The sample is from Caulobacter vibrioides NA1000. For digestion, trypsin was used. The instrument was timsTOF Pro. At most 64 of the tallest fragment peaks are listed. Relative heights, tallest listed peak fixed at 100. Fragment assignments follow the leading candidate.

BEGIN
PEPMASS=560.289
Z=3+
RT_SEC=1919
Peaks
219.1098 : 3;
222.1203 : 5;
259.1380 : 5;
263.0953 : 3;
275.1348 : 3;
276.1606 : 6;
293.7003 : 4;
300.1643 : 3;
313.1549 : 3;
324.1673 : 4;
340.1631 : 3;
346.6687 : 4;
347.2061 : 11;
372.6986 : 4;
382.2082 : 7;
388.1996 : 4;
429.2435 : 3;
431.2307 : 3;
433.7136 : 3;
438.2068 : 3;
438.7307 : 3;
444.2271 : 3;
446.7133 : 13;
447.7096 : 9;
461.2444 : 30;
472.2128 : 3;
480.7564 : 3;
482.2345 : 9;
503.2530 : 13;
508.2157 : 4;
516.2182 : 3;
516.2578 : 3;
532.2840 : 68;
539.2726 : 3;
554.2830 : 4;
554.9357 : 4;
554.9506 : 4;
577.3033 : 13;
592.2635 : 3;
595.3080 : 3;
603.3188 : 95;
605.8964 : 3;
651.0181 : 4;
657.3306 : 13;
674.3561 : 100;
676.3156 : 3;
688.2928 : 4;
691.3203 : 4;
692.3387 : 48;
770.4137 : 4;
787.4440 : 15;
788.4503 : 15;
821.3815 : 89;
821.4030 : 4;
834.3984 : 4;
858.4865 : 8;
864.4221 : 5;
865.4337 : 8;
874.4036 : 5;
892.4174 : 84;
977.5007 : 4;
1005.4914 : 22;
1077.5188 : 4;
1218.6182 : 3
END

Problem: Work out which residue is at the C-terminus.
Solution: R (arginine).

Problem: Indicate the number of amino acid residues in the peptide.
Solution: A total of 16 residues.

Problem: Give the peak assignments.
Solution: 347.2061 is y3 | 461.2444 is y4 | 532.2840 is y5 | 603.3188 is y6 | 674.3561 is y7 | 787.4440 is y8 | 858.4865 is y9 | 577.3033 is b5 | 692.3387 is b6 | 346.6687 is b6++ | 821.3815 is b7 | 892.4174 is b8 | 446.7133 is b8++ | 1005.4914 is b9 | 503.2530 is b9++ | 1218.6182 is b12 | 259.1380 is y2-NH3 | 444.2271 is y4-NH3 | 222.1203 is y4-H2O++ | 657.3306 is y7-NH3 | 770.4137 is y8-NH3 | 874.4036 is b8-H2O | 438.2068 is b8-NH3++ | 864.4221 is a8 | 977.5007 is a9 | 554.2830 is precursor-H2O+++

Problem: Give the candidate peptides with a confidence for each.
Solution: RVSSFDEALAAANATR - near certain

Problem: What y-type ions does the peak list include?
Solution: y3, y4, y5, y6, y7, y8 and y9.

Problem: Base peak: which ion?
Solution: The ion at m/z 674.3561 is y7, corresponding to the last 7 residues (AAANATR), charge 1+.

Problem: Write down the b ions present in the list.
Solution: b5, b6, b7, b8, b9 and b12.

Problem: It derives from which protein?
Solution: N-succinylglutamate 5-semialdehyde dehydrogenase 2 (astD2, Q9A7W2), residues 384 to 399.